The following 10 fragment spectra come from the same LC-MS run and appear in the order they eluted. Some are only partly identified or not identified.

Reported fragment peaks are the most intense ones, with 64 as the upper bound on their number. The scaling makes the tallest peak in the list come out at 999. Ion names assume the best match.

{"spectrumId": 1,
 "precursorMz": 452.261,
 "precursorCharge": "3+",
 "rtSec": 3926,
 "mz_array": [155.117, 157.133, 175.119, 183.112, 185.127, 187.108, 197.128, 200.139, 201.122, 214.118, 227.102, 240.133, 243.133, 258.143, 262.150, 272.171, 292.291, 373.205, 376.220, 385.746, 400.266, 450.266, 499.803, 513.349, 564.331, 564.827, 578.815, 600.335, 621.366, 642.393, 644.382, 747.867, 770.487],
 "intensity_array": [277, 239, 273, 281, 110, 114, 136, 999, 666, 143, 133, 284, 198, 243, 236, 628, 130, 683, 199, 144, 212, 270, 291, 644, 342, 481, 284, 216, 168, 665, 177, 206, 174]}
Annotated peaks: none
Hits: not identified

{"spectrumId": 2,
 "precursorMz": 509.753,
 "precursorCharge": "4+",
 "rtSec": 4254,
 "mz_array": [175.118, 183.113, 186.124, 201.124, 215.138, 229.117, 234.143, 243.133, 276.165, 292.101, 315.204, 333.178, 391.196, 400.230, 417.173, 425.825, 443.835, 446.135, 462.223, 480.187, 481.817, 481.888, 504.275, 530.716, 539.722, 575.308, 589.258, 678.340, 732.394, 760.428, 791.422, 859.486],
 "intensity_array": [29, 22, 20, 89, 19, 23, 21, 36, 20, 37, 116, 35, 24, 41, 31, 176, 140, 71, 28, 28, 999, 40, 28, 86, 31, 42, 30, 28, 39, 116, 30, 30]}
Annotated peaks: 333.178 y3 | 462.223 y4 | 575.308 y5 | 760.428 y7 | 859.486 y8 | 292.101 b3 | 446.135 b5 | 417.173 b8++ | 539.722 b11++ | 589.258 b12++ | 480.187 b10-H2O++ | 530.716 b11-H2O++
Hits:
* M(ox)SGGD(-h2o)HLHSGTVVGKLEGEK (20%)
* M(ox)S(-h2o)GGDHLHSGTVVGKLEGEK (15%)

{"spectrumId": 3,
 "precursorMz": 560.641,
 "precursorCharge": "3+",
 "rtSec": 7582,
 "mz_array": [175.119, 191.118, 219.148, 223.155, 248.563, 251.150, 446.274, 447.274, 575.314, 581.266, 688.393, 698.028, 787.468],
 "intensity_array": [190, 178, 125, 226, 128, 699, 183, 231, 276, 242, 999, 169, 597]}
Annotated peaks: 175.119 y1 | 446.274 y4 | 575.314 y5 | 688.393 y6 | 787.468 y7 | 251.150 b2 | 581.266 b5 | 223.155 a2
Hits:
* HLTNDPSKVIESALR (99%)
Calculated mass: 1678.9002 Da
Order not shown by the fragments: H1-L2, T3-D5, P6-K8, S12-L14

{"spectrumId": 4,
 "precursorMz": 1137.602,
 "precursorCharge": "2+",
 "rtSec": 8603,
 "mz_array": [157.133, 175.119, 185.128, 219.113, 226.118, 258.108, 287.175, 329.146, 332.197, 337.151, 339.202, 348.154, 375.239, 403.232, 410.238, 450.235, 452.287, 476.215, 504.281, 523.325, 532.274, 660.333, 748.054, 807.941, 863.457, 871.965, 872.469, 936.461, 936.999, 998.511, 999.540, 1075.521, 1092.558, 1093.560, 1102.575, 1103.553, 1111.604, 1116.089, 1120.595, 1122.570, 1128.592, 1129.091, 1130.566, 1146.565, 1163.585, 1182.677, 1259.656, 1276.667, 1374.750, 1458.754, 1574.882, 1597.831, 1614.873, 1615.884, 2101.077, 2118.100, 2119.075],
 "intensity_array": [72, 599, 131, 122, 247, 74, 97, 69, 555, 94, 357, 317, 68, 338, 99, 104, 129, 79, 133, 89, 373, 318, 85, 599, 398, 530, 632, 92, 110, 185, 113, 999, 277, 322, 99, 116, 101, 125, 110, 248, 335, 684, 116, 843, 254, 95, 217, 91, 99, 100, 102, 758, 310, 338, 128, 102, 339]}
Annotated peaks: 175.119 y1 | 1092.558 y10 | 1163.585 y11 | 1276.667 y12 | 1614.873 y15 | 807.941 y15++ | 871.965 y16++ | 185.128 b2 | 332.197 b3 | 403.232 b4 | 532.274 b5 | 660.333 b6 | 998.511 b9 | 1111.604 b10 | 863.457 y7-H2O | 1075.521 y10-NH3 | 1146.565 y11-NH3 | 1259.656 y12-NH3 | 1597.831 y15-NH3 | 1093.560 y20-NH3++ | 157.133 a2 | 375.239 a4 | 504.281 a5 | 1128.592 precursor-H2O++ | 1129.091 precursor-NH3++ | 219.113 int(FA) | 226.118 int(QP) | 258.108 int(EQ) | 329.146 int(AEQ) | 339.202 int(PQL) | 348.154 int(FAE) | 452.287 int(PQLI) | 476.215 int(FAEQ) | 523.325 int(PQLIA) | 872.469 y16++ isotope | 1615.884 y15 isotope
Hits:
* ALFAEQPQLIAPGGNAYTSR(me)R (35%)

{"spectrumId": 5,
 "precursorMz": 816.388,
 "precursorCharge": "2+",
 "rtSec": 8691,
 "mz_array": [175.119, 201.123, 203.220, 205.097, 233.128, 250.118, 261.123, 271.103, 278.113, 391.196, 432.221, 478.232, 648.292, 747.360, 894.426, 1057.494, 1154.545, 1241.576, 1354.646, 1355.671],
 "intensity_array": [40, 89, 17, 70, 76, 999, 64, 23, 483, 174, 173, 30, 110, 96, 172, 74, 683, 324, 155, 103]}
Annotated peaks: 175.119 y1 | 432.221 y3 | 648.292 y5 | 747.360 y6 | 894.426 y7 | 1057.494 y8 | 1154.545 y9 | 1241.576 y10 | 1354.646 y11 | 278.113 b2 | 391.196 b3 | 478.232 b4 | 250.118 a2 | 201.123 int(LS) | 233.128 int(PY-CO) | 261.123 int(PY)
Hits:
* (cam)-GYLSPYFVTDQER (70%)

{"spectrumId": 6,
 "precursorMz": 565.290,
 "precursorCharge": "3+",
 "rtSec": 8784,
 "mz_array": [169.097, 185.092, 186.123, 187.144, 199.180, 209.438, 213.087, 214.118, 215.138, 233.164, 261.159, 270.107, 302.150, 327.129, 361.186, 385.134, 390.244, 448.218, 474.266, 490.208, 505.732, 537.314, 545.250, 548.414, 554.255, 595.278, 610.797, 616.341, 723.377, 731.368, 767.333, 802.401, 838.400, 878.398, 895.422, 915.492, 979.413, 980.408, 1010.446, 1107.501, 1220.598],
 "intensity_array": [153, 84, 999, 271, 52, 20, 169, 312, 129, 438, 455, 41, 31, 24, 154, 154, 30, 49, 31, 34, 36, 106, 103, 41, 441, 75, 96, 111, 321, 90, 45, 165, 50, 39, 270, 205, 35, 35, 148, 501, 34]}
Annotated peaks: 390.244 y3 | 537.314 y4 | 723.377 y6 | 838.400 y7 | 895.422 y8 | 448.218 y8++ | 1010.446 y9 | 505.732 y9++ | 1107.501 y10 | 554.255 y10++ | 1220.598 y11 | 610.797 y11++ | 214.118 b2 | 361.186 b3 | 474.266 b4 | 878.398 y8-NH3 | 545.250 y10-H2O++ | 186.123 a2 | 185.092 int(PD-CO) | 213.087 int(PD) | 233.164 int(FL-CO) | 261.159 int(FL) | 270.107 int(PDG) | 385.134 int(PDGN(deam))
Hits:
* NVFLLPDGN(deam)GEFSRK (99%)
Calculated mass: 1692.8471 Da
Order not shown by the fragments: N1-V2, G10-E11, S13-K15

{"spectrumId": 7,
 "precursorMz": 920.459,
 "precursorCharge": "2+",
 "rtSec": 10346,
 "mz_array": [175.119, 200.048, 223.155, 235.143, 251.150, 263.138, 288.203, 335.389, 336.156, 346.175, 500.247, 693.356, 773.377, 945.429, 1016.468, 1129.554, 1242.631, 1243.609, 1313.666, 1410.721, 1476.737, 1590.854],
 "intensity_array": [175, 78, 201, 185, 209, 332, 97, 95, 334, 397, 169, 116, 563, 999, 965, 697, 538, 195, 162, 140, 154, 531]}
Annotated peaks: 175.119 y1 | 500.247 y4 | 773.377 y7 | 945.429 y9 | 1016.468 y10 | 1129.554 y11 | 1242.631 y12 | 1313.666 y13 | 1476.737 y14 | 263.138 b2 | 346.175 b3-H2O | 693.356 b6-H2O | 235.143 a2 | 336.156 int(TYA)
Hits:
* YVTYAILAGDSSVLD(-h2o)DR (45%)
* YVTYAILAGDSSVLDD(-h2o)R (45%)

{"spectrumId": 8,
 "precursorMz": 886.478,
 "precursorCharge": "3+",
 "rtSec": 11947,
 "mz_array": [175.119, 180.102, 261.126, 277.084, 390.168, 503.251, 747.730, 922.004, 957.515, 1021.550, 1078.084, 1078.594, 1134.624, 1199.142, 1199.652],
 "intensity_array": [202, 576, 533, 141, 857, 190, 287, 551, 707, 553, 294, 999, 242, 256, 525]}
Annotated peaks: none
Hits: unidentified

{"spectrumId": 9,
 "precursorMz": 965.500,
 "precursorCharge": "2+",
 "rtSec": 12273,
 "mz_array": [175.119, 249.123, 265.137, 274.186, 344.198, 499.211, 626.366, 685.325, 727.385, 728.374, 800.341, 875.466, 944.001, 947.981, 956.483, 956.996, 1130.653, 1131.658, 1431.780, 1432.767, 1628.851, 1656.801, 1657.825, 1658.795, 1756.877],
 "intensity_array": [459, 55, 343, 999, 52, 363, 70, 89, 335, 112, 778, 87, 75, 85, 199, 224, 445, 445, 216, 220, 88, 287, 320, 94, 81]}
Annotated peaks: 175.119 y1 | 274.186 y2 | 1130.653 y10 | 1431.780 y13 | 249.123 b2 | 499.211 b4 | 800.341 b7 | 1656.801 b15 | 344.198 b3-H2O | 956.483 precursor-H2O++ | 956.996 precursor-NH3++ | 1131.658 y10 isotope
Hits:
* FTIDVSDFIPVTLGEVR + a sodium ion in place of a proton (+21.982 Da) (site open) (40%)

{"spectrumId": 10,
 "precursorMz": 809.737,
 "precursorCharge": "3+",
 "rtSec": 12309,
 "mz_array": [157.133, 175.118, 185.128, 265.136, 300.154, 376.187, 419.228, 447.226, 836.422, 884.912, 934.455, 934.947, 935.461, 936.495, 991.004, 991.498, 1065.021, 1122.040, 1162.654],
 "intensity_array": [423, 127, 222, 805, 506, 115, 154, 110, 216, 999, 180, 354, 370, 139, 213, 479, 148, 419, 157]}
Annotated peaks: 175.118 y1 | 836.422 y7 | 884.912 y15++ | 934.455 y16++ | 991.004 y17++ | 1122.040 y19++ | 185.128 b2 | 300.154 b3 | 447.226 b4 | 157.133 a2 | 419.228 a4 | 376.187 int(LDF) | 991.498 y17++ isotope
Hits:
* ALDFIVPGEWDNLVGFENTIR with a sodium ion in place of a proton (+21.982 Da); the site is not settled (40%)

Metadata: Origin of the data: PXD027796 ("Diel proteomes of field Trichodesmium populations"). Field populations of the nitrogen-fixing cyanobacterium Trichodesmium were sampled over a diel cycle in the subtropical Atlantic to follow day-night oscillations of the proteome. Colonies were collected in biological triplicate at several time points, and the study asks how photosynthesis and nitrogen fixation can occur together during the day. Sample conditions: organism: Trichodesmium; material: colonies of mixed morphology; setting: open ocean surface, subtropical Atlantic; extract: SDS protein extract, tryptic digest. The protease here was trypsin. The instrument was Q Exactive HF.